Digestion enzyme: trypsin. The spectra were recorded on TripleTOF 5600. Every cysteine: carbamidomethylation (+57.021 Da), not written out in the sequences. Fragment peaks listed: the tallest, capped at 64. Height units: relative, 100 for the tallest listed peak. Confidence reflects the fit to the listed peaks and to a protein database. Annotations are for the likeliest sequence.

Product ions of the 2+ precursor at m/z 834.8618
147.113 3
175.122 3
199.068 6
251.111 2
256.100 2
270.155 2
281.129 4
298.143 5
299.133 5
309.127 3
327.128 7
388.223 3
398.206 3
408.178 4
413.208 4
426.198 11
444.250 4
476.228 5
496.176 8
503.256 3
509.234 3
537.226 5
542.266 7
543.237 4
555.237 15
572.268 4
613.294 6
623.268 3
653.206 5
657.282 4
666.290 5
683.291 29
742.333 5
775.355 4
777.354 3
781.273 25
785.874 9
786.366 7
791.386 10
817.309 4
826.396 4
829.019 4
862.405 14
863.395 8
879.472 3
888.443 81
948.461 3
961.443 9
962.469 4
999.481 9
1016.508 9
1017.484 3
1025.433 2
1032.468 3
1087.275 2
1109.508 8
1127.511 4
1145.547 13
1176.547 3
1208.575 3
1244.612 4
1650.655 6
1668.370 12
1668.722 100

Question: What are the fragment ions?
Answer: [(147.11, "y1+"), (327.13, "b4-H3PO4+"), (426.20, "b5-H3PO4+"), (476.23, "y4+"), (555.24, "b6-H3PO4+"), (613.29, "internal-PPAFEA"), (653.21, "b6+"), (683.29, "b7-H3PO4+"), (781.27, "b7+"), (785.87, "prec-H3PO4++"), (791.39, "y7+"), (888.44, "y8+"), (948.46, "b10-H3PO4+"), (999.48, "y9-NH3+"), (1016.51, "y9+"), (1145.55, "y10+"), (1244.61, "y11+")]

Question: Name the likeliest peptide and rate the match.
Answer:
- AGS[+79.9663]EVEQPPAFEAEK | 0.99

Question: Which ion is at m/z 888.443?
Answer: At m/z 888.443: y8+, corresponding to the last 8 residues (PPAFEAEK), charge 1+.